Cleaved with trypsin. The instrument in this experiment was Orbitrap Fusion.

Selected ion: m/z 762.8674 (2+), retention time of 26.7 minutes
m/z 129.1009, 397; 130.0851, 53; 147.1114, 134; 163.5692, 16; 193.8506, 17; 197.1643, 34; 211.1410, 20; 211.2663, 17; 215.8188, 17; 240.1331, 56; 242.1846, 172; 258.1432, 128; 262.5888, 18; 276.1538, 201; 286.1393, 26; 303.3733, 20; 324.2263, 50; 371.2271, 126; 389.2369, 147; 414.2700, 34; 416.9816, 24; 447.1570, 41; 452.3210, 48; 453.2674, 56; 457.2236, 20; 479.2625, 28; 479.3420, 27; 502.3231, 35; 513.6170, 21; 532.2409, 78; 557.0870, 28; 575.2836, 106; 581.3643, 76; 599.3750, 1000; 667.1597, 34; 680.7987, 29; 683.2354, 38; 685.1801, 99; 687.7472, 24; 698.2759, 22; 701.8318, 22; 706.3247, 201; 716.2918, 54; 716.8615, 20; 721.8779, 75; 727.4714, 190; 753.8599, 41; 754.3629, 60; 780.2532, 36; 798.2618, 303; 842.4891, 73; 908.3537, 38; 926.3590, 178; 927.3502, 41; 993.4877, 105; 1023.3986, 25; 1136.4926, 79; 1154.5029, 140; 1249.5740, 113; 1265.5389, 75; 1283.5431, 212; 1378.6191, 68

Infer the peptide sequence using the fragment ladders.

The precursor ion (m/z 762.8674, charge 2+) has a neutral mass of 1523.720 Da.

y ladder, read from the C-terminal end, beginning with water plus a proton (19.018):
y1 147.1114: +128.0936 = K
y2 276.1538: +129.0424 = E
y3 389.2369: +113.0831 = L/I
y4 502.3231: +113.0862 = L/I
y5 599.3750: +97.0519 = P
y6 727.4714: +128.0964 = K
y7 842.4891: +115.0177 = D
y8 993.4877: +150.9986 = C(+47.98)
y9 1154.5029: +161.0152 = C(+58.01)
y10 1283.5431: +129.0402 = E
MH+ - last y ion: 241.18 = tentatively K + L/I, order unknown

b series (read from the N-terminus; start 1.007, a proton):
b2 242.1846: +241.1773 = tentatively K + L/I, order unknown
b3 371.2271: +129.0425 = E
b4 532.2409: +161.0138 = C(+58.01)
b5 683.2354: +150.9945 = C(+47.98)
b6 798.2618: +115.0264 = D
b7 926.3590: +128.0972 = K
b8 1023.3986: +97.0396 = P
b9 1136.4926: +113.0940 = L/I
b10 1249.5740: +113.0814 = L/I
b11 1378.6191: +129.0451 = E
Beyond the last b ion, up to the whole peptide (MH+, less water): 128.10 = K

What the steps support is {241.1773}EC(cm)C(triox)DKPLLEK; they leave the rest open. Each L may be isoleucine.

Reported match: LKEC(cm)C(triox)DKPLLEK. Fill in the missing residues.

241.1773 = LK (calculated 241.179)
The peptide's calculated mass is 1523.721 Da.

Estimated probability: 90%
Annotation: 147.1114 y1, 276.1538 y2, 389.2369 y3, 502.3231 y4, 599.3750 y5, 727.4714 y6, 842.4891 y7, 993.4877 y8, 1154.5029 y9, 1283.5431 y10, 706.3247 y11^2, 242.1846 b2, 371.2271 b3, 532.2409 b4, 683.2354 b5, 798.2618 b6, 926.3590 b7, 1023.3986 b8, 1136.4926 b9, 1249.5740 b10, 1378.6191 b11, 129.1009 y1-H2O, 130.0851 y1-NH3, 258.1432 y2-H2O, 581.3643 y5-H2O, 1265.5389 y10-H2O, 780.2532 b6-H2O, 908.3537 b7-H2O, 680.7987 b11-H2O^2, 753.8599 precursor-H2O^2, 211.1410 int. PL, 324.2263 int. PLL, 452.3210 int. KPLL, 453.2674 int. PLLE, 557.0870 int. EC(cm)C(triox)D, 754.3629 precursor-H2O^2 isotope